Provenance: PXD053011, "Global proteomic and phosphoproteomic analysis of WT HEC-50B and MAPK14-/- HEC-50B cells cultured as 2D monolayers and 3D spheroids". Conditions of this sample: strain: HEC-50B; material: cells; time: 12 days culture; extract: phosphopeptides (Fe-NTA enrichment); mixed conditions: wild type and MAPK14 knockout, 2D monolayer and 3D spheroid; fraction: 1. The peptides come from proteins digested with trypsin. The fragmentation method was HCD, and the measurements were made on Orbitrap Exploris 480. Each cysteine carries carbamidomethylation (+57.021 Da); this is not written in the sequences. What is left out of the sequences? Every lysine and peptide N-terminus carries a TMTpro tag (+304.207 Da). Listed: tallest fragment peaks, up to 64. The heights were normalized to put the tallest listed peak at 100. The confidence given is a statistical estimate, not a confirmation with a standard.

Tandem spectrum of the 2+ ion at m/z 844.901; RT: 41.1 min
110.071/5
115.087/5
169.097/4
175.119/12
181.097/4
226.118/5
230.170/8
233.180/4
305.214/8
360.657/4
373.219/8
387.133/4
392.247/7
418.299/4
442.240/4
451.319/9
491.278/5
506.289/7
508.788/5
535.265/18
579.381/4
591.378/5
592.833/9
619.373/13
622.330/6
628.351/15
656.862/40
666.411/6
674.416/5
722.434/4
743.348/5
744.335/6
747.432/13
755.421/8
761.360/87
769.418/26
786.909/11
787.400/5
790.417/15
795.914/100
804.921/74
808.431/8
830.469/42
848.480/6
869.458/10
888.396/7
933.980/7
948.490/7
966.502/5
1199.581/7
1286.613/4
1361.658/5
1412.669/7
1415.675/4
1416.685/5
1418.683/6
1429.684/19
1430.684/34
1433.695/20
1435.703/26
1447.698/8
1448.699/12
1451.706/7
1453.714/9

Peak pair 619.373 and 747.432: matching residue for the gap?
The gap comes to 128.059. The residue that fits is glutamine (Q), residue mass 128.059.

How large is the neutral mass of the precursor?
1687.787 Da, which is the difference m/z − 1.00728 multiplied by 2.

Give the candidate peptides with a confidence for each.
SGGLQT(ph)PECLSR (0.99)

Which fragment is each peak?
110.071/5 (?)
115.087/5 (?)
169.097/4 (?)
175.119/12 (y1)
181.097/4 (?)
226.118/5 (?)
230.170/8 (?)
233.180/4 (?)
305.214/8 (whole tag)
360.657/4 (?)
373.219/8 (?)
387.133/4 (PEC internal)
392.247/7 (b1)
418.299/4 (?)
442.240/4 (?)
451.319/9 (?)
491.278/5 (?)
506.289/7 (b3)
508.788/5 (?)
535.265/18 (y4)
579.381/4 (?)
591.378/5 (a4)
592.833/9 (?)
619.373/13 (b4)
622.330/6 (?)
628.351/15 (?)
656.862/40 (?)
666.411/6 (?)
674.416/5 (?)
722.434/4 (?)
743.348/5 (y6-H2O)
744.335/6 (y6-NH3)
747.432/13 (b5)
755.421/8 (?)
761.360/87 (y6)
769.418/26 (?)
786.909/11 (?)
787.400/5 (?)
790.417/15 (?)
795.914/100 (p-H3PO4^2)
804.921/74 (?)
808.431/8 (?)
830.469/42 (b6-H3PO4)
848.480/6 (?)
869.458/10 (?)
888.396/7 (?)
933.980/7 (?)
948.490/7 (?)
966.502/5 (?)
1199.581/7 (y11-H3PO4)
1286.613/4 (?)
1361.658/5 (?)
1412.669/7 (?)
1415.675/4 (?)
1416.685/5 (?)
1418.683/6 (?)
1429.684/19 (?)
1430.684/34 (?)
1433.695/20 (?)
1435.703/26 (?)
1447.698/8 (?)
1448.699/12 (?)
1451.706/7 (?)
1453.714/9 (?)

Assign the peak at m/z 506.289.
For m/z 506.289, the assignment is b3: the first 3 residues (SGG), charge 1+.

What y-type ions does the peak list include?
y1, y4 and y6.